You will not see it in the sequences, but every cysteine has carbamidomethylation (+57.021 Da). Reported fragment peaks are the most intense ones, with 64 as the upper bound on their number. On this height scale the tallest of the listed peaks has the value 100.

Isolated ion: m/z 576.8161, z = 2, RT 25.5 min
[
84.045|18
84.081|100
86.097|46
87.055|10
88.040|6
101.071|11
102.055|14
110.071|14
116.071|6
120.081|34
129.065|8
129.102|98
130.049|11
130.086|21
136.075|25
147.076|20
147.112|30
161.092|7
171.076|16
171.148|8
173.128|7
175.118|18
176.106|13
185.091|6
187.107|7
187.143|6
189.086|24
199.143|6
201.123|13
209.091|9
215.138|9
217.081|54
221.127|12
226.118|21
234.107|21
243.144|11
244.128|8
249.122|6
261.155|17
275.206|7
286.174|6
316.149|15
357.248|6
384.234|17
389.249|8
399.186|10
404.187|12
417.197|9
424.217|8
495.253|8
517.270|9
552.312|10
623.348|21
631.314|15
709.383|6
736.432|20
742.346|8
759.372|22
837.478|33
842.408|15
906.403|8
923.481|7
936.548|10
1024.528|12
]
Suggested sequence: no reliable match

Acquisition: The sample material stems from Sparus aurata. Conditions of this sample: material: skin mucus; treatment: hypoxia. Digestion enzyme: trypsin. The peptides were measured on Q Exactive.